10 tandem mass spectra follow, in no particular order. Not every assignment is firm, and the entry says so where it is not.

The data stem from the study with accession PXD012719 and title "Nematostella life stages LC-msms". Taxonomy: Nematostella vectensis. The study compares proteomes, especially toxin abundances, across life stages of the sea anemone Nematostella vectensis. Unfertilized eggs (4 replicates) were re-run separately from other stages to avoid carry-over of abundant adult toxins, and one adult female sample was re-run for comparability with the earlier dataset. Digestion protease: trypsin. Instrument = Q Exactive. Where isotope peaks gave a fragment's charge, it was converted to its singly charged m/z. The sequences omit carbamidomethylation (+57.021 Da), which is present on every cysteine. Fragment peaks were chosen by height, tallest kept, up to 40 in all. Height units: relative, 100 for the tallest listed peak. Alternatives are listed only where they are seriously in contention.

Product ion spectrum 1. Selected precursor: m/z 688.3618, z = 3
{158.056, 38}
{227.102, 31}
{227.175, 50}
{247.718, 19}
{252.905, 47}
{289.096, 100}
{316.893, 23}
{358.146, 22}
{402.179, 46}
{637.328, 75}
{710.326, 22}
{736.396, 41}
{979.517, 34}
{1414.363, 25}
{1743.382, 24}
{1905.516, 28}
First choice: (+43.01)-NMIIVPEMIGSVVGVYNGK (uncertain, 40%)
Explained peaks:
b1: 158.06
int PE: 227.10
int II: 227.18
b2: 289.10
b3: 402.18
y6: 637.33
y7: 736.40
y10: 979.52

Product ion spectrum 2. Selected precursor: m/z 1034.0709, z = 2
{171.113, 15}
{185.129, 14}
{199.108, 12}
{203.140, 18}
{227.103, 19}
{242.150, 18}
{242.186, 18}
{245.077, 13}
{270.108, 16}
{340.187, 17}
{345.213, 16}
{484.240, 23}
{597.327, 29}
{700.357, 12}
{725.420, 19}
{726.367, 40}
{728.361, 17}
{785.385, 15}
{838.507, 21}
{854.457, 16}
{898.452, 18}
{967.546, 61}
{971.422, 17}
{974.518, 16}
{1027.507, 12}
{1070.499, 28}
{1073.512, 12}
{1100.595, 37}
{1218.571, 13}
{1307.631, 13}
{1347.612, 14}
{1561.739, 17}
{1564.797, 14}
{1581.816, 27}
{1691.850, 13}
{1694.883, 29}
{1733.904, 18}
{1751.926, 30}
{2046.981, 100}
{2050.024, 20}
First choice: LKPGDTLIEPTSGNTGIGLAL (probable, 90%)
Explained peaks:
y2-H2O: 185.13
y2: 203.14
int GLA: 242.15
b2: 242.19
int PGD: 270.11
int IEP: 340.19
int PGDTL: 484.24
int PGDTLI: 597.33
b7: 725.42
b8: 838.51
b9: 967.55
y12: 1100.60
b16-NH3: 1564.80
b16: 1581.82
b17: 1694.88
b18-H2O: 1733.90
b18: 1751.93

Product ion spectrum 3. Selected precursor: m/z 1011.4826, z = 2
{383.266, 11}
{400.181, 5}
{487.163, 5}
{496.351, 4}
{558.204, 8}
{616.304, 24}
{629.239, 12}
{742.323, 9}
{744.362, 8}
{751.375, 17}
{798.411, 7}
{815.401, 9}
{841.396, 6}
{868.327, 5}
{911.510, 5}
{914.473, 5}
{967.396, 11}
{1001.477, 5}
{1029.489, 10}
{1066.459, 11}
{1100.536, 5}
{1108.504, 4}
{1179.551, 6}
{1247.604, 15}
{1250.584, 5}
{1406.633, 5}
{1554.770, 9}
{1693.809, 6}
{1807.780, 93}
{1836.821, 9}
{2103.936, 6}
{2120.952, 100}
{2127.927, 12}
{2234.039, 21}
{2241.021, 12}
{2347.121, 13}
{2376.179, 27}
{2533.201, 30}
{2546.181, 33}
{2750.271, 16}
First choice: VGMVDCIFADVAQPDQTR (probable, 90%)
Explained peaks:
y5: 616.30
y6: 744.36
y7: 815.40
y8: 914.47
y9: 1029.49
y10: 1100.54
y11: 1247.60
b13: 1406.63

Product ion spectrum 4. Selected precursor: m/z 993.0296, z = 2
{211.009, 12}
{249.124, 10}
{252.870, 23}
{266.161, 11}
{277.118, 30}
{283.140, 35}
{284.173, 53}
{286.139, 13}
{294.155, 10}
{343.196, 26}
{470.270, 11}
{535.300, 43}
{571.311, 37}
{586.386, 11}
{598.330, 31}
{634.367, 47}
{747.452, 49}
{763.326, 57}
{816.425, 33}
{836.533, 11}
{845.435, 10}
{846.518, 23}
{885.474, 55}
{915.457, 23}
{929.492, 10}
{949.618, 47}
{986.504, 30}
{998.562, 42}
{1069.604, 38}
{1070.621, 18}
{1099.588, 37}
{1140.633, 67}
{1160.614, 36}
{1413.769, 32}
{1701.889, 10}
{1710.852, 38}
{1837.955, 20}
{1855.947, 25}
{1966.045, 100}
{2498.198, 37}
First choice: KVDLDCLAALSSLGASVHK with an M+1 precursor (secure, 99%)
Explained peaks:
y2-H2O: 266.16
y2: 284.17
b3: 343.20
y4: 470.27
y11(2+): 535.30
b5: 571.31
y6: 598.33
y9: 885.47
b8: 915.46
b9: 986.50
y10: 998.56
y11: 1069.60
b10: 1099.59
y12: 1140.63
y14: 1413.77
b18: 1837.96
y18: 1855.95

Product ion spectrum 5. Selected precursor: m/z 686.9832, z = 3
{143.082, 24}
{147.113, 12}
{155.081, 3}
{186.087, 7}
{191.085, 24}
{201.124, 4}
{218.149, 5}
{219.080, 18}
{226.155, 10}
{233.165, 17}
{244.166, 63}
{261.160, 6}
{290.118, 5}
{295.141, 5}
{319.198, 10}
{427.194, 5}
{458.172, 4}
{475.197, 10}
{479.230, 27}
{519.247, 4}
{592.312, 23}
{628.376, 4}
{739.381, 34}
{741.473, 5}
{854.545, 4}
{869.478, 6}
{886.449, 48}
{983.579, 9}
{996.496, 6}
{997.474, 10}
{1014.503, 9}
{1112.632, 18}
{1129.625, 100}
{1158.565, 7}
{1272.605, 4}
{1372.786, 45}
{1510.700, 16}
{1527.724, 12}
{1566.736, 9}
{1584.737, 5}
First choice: SMANAGPGTNGSQFFLCTAK (secure, 99%)
Explained peaks:
y1: 147.11
int GP: 155.08
int AN: 186.09
a2: 191.09
y2-NH3: 201.12
y2: 218.15
b2: 219.08
int FL-CO: 233.17
int FL: 261.16
b3: 290.12
int FF: 295.14
y3: 319.20
int PGTNG: 427.19
b5-NH3: 458.17
b5: 475.20
y4: 479.23
y5: 592.31
y6: 739.38
y7: 886.45
y8-H2O: 996.50
y8-NH3: 997.47
y8: 1014.50
y10: 1158.57
y11: 1272.61
y14-NH3: 1510.70
y14: 1527.72
y15-H2O: 1566.74
y15: 1584.74

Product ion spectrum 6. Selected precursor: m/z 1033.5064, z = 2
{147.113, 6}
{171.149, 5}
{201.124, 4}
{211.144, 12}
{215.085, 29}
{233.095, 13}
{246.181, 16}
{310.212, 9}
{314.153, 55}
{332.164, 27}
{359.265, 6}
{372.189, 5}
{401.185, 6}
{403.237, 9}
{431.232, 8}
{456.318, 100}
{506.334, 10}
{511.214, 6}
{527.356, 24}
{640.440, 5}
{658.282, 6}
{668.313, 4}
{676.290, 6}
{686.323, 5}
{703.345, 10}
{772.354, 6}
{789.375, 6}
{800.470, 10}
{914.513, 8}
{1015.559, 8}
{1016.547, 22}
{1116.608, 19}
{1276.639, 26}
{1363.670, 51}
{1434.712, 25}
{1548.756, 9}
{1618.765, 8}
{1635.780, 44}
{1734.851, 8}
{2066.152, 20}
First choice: MTVVSNASCTTNCLAPLVK (secure, 99%)
Explained peaks:
y1: 147.11
int TV: 201.12
int PL: 211.14
b2-H2O: 215.09
b2: 233.10
y2: 246.18
int PLV: 310.21
b3-H2O: 314.15
b3: 332.16
y3: 359.27
int VSNA: 372.19
a4: 403.24
b4: 431.23
y4: 456.32
y5: 527.36
y6: 640.44
b7-NH3: 686.32
b7: 703.35
y7: 800.47
y8: 914.51
y9: 1015.56
y10: 1116.61
y11: 1276.64
y12: 1363.67
y13: 1434.71
y14: 1548.76
y15-NH3: 1618.77
y15: 1635.78
y16: 1734.85

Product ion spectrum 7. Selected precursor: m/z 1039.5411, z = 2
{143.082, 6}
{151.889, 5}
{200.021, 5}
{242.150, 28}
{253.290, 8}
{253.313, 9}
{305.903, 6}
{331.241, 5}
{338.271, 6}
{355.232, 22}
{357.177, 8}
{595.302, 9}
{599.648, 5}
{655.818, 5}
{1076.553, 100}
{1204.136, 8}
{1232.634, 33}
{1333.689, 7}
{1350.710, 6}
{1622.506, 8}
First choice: (+43.01)-VVLQDFTGVPAVVDFAAMR (uncertain, 40%)
Explained peaks:
b1: 143.08
b2: 242.15
b3: 355.23
int LQD: 357.18
y5: 595.30
y10: 1076.55
y12: 1232.63
y13: 1333.69

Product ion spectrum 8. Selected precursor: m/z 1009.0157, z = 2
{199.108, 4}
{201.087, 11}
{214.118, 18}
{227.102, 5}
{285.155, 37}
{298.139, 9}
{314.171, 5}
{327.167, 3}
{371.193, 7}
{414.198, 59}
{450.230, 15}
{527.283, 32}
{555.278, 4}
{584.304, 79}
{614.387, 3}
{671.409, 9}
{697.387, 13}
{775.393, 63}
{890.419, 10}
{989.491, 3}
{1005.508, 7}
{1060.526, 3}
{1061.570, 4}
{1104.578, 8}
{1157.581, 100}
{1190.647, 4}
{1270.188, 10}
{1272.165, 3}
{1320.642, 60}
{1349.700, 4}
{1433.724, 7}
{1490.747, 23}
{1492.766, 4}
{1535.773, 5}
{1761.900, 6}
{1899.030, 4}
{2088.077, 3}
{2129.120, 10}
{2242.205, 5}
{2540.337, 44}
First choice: (+43.01)-GIAELGIYPAVDPLDSTSR (probable, 90%)
Explained peaks:
int AE: 201.09
b2: 214.12
b3: 285.16
int IAE: 314.17
int AELG: 371.19
b4: 414.20
y4: 450.23
b5: 527.28
b6: 584.30
b7: 697.39
y7: 775.39
y8: 890.42
y9: 989.49
y10: 1060.53
y11: 1157.58
y12: 1320.64
y13: 1433.72
y14: 1490.75

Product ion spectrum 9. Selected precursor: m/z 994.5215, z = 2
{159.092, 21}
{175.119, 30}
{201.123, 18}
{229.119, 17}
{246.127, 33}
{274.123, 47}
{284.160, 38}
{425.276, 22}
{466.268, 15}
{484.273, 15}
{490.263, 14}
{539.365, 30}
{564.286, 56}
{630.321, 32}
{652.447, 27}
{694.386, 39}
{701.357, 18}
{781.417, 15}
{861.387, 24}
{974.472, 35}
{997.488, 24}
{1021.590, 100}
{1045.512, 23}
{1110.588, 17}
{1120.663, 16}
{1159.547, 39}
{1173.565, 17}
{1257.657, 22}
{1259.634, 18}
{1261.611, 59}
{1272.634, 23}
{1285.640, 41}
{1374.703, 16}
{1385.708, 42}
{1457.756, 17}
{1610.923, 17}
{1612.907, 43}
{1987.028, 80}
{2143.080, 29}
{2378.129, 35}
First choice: STLIDSLFLTDLYSDRK with an M+1 precursor (favoured, 80%)
Explained peaks:
b3-H2O: 284.16
y6: 781.42
y8: 997.49
y9: 1110.59
y10: 1257.66
y12: 1457.76
prec: 1987.03

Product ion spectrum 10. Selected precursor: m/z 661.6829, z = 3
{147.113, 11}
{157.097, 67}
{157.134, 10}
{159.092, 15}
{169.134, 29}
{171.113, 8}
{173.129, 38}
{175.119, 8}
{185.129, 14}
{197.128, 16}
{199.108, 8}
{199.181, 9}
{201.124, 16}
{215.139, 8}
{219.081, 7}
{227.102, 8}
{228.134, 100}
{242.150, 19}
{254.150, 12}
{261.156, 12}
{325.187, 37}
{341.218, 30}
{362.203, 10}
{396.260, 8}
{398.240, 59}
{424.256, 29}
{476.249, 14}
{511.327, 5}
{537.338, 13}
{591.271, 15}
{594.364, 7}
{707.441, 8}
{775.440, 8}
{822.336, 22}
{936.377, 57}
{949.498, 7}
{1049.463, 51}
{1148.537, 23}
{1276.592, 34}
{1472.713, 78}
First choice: (+43.01)-IALGLPVGAVINCADNTGGK (probable, 90%)
Explained peaks:
y1: 147.11
b1: 157.10
int AL-CO: 157.13
int PV-CO: 169.13
int LG: 171.11
int AL: 185.13
int PV: 197.13
b2: 228.13
int ALG: 242.15
int PVG: 254.15
y3: 261.16
int PVGA: 325.19
b3: 341.22
y4: 362.20
b4: 398.24
int PVGAV: 424.26
y5: 476.25
b5: 511.33
int PVGAVI: 537.34
y6: 591.27
b7: 707.44
y8: 822.34
y9: 936.38
y10: 1049.46
y11: 1148.54
y13: 1276.59
y15: 1472.71